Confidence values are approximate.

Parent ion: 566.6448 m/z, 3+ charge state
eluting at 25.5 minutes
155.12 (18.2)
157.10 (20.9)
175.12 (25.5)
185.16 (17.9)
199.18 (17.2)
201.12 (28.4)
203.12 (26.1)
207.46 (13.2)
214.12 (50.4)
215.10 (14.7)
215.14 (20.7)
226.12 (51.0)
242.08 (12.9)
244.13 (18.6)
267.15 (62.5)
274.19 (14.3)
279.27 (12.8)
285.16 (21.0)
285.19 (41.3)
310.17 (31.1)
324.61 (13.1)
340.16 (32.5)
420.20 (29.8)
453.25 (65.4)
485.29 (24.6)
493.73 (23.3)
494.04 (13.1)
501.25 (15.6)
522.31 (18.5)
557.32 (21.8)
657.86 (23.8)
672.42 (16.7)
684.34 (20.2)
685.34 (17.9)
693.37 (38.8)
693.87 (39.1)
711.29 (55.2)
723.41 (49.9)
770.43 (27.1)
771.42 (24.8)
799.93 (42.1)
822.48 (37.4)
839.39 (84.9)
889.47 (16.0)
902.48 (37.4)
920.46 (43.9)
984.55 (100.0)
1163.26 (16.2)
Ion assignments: y1 +R = 175.12; y9 = 984.55; y12++ +SDK = 657.86; y13++ +A = 693.37; y15++ +GV = 771.42; y16++ +G = 799.93; b2 +VG = 157.10; b3 +G = 214.12; b6-H2O = 453.25; internal-NAV = 285.16; y13++ 13C = 693.87
Proposed sequence: VGGVASDKPLDNAVLSR - high
Mods: none; Precursor mass error: +1.0 ppm; Matched intensity: 31%; Observed mass: 1696.913 Da

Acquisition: The sample was sourced from Nicotiana benthamiana. Proteins were digested with trypsin. Instrument: Q Exactive, HCD.